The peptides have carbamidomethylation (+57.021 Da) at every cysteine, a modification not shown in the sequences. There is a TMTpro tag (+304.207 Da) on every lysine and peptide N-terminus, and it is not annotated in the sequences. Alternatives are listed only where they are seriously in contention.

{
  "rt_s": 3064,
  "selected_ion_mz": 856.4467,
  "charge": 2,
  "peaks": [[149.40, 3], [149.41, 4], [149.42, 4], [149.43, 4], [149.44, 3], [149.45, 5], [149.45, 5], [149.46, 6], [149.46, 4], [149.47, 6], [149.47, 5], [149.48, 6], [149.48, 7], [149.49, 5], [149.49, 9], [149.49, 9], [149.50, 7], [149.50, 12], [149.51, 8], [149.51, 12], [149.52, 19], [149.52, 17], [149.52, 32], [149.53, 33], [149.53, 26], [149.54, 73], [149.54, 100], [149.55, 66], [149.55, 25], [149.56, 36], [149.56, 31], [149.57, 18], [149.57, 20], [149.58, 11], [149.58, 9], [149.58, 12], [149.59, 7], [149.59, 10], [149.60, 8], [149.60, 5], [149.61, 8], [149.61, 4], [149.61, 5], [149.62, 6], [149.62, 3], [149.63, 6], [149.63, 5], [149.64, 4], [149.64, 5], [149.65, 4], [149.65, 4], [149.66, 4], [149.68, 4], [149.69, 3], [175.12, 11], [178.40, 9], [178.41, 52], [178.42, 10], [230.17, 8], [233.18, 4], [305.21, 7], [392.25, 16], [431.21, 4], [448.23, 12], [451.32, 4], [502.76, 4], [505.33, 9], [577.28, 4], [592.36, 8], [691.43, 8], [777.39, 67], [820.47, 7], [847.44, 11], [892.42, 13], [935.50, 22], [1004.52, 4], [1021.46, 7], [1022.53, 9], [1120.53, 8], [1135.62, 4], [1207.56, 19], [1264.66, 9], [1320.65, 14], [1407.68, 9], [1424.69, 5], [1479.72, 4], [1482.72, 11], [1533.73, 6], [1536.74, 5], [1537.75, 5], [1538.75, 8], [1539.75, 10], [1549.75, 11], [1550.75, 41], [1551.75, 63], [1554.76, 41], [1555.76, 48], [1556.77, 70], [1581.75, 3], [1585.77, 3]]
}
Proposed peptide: SLSVEDSLECLR
Confidence: 0.99
Next best: none in contention
Modifications: only the fixed ones
Calculated monoisotopic mass: 1710.8783 Da
Precursor mass error: +0.3 ppm
Matched intensity: 19%
Bonds covered: 11 of 11
Protein match: Clathrin heavy chain 1 (CLTC, Q00610)
Location: 657-668
Cleavage: one end was not made by the enzyme
Stretches of unproven order: none
Labelled peaks:
y1 +R: 175.12
y3 +CL: 448.23
y4 +E: 577.28
y6 +SL: 777.39
y7 +D: 892.42
y8 +E: 1021.46
y9 +V: 1120.53
y10 +S: 1207.56
y11 +L: 1320.65
b1 +S: 392.25
b2 +L: 505.33
b3 +S: 592.36
b4 +V: 691.43
b5 +E: 820.47
b6 +D: 935.50
b7 +S: 1022.53
b8 +L: 1135.62
b9 +E: 1264.66
b10 +C: 1424.69
y3-NH3: 431.21
b7-H2O: 1004.52
parent-H2O++: 847.44
intact tag: 305.21

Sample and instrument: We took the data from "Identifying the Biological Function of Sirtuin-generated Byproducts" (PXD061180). Species: Homo sapiens. Sample details: strain: HCT116; material: cell lysate; extract: soluble fraction after 48-58 °C heat gradient; multiplexed treatments: water control, O-acetyl-ADP-ribose, ADP-ribose, nicotinamide, NAD, AMP (1 mM each). Protease: trypsin. Note that the data were acquired on Orbitrap Fusion Lumos with HCD fragmentation.